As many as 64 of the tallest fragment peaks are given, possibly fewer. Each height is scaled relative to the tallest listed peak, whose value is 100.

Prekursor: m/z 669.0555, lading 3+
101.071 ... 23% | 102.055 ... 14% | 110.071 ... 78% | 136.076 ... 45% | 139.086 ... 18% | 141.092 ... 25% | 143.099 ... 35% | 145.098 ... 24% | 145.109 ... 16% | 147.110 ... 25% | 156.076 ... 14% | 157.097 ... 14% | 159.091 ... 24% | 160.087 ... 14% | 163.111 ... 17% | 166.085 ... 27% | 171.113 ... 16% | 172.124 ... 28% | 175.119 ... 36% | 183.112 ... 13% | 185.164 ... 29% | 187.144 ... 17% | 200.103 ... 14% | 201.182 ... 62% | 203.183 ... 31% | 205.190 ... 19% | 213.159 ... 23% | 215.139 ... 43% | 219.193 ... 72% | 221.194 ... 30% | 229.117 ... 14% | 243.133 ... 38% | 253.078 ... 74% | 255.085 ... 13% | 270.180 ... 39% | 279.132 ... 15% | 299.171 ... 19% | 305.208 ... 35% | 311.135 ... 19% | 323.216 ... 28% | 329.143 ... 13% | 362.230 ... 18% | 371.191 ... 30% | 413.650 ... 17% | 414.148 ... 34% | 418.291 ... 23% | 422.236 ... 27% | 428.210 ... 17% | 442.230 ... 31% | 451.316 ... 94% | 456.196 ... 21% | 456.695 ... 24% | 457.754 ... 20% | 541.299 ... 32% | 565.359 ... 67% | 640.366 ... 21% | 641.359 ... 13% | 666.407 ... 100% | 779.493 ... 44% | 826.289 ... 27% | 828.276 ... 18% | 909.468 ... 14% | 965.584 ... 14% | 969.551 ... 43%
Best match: IEQAVVEGTISVLTNK(itraq8) (firm, 99%)
Mods: an iTRAQ 8-plex tag on K16 | Formula: C81[13C]7H153N22[15N]O29 | Intensity explained: 35% | Cleavages seen: 10 of 15 | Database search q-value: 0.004 | Residues the ladder does not order: I1-E2, E7-I10, S11-V12
Ions assigned:
101.071 → Q immonium
102.055 → E immonium
215.139 → a2
243.133 → b2
270.180 → internal-AVV
299.171 → internal-QAV
311.135 → internal-EQA-H2O
329.143 → internal-EQA
371.191 → b3
428.210 → internal-EQAV
442.230 → b4
451.316 → y1
541.299 → b5
565.359 → y2
640.366 → b6
666.407 → y3
779.493 → y4
909.468 → b9-H2O
965.584 → y6

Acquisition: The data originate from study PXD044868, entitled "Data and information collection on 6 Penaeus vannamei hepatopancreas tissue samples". Taxonomy: Penaeus vannamei. Experimental condition: material: hepatopancreas; treatment: white spot syndrome virus infection; time: 12 h post infection. Protease for the digest: trypsin. These spectra were measured on Q Exactive HF.